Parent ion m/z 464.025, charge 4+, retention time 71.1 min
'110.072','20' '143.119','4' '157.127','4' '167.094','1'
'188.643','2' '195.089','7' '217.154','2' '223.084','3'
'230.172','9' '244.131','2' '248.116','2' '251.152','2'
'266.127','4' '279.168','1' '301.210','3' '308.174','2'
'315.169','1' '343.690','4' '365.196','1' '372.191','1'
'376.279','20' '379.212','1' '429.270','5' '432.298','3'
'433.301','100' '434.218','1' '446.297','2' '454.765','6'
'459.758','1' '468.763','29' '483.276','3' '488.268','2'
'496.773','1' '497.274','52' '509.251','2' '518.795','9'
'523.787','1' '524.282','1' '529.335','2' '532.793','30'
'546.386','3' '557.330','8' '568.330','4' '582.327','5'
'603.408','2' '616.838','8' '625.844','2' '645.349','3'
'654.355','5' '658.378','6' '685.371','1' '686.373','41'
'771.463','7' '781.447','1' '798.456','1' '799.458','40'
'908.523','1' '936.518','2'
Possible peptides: {"[+229.1629]-AQQEIHGAVSGLGK[+229.1629]": 0.99}
Chemical formula: C75[13C]8H139N21[15N]2O24
Share of listed intensity explained: 89%
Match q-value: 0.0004
Protein match: Phage shock protein A, PspA (Dhaf_3317, B8G2I5)
Protein positions: 148-161
Observed mass: 1852.071 Da
Residues the ladder does not order: none
Fragment ions:
ion	m/z
immonium H	110.072
internal HG-CO	167.094
y1++	188.643
internal HG	195.089
y2++	217.154
intact tag	230.172
internal VSG	244.131
internal IH	251.152
internal HGA	266.127
b1	301.210
internal IHG	308.174
internal GAVS	315.169
internal HGAV	365.196
y1	376.279
internal IHGA	379.212
b2	429.270
y2	433.301
b6-H2O++	459.758
b6++	468.763
b7-H2O++	488.268
b7++	497.274
b8-H2O++	523.787
b8-NH3++	524.282
a3	529.335
b8++	532.793
y3	546.386
b3	557.330
b9++	582.327
y4	603.408
b10-H2O++	616.838
b10++	625.844
b11-H2O++	645.349
b11++	654.355
a4	658.378
b4	686.373
a5	771.463
b5-H2O	781.447
b5	799.458
a6	908.523
b6	936.518

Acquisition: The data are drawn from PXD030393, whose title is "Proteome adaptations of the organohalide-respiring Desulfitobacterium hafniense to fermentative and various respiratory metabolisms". Species sampled: Desulfitobacterium hafniense DCB-2. Conditions of this sample: strain: DCB-2; material: cells; extract: OFF-Gel peptide fraction; fraction: 09. enzyme=trypsin. Tandem mass spectra were obtained on Orbitrap Fusion Lumos by means of HCD fragmentation.